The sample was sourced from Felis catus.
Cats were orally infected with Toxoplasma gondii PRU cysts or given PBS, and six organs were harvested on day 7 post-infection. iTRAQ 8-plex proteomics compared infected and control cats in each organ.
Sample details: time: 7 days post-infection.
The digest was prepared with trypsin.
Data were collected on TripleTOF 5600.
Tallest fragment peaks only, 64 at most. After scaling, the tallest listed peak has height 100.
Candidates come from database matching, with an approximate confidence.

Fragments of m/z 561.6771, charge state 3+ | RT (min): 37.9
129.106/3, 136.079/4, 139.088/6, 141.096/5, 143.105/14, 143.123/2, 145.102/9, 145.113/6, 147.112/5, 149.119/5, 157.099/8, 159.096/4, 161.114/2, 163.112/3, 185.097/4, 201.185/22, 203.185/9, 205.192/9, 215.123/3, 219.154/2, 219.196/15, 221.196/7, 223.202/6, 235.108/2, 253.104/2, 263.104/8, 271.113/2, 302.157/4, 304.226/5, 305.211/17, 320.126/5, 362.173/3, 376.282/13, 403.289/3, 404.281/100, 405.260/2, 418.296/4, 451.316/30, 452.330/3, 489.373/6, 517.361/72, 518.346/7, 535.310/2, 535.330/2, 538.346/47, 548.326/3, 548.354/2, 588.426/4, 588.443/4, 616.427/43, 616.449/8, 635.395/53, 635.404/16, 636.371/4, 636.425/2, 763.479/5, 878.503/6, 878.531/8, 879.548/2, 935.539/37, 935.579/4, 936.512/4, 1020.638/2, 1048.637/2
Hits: {"[iTRAQ8plex]-VIVFDGIPSK[iTRAQ8plex]": "99%"}
Mods: an iTRAQ 8-plex tag on the N-terminus and an iTRAQ 8-plex tag on K10; Elemental formula: C65[13C]14H131N17[15N]2O20; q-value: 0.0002; Measured neutral mass: 1682.009 Da; Residues whose order the peaks leave open: F4-D5
Peak annotations:
- 235.108: int. FD-CO
- 263.104: int. FD
- 305.211: tag ion
- 376.282: a1
- 404.281: b1
- 451.316: y1
- 489.373: a2
- 517.361: b2
- 538.346: y2
- 588.443: a3
- 616.427: b3
- 635.404: y3
- 878.531: b5
- 935.539: b6
- 1020.638: a7
- 1048.637: b7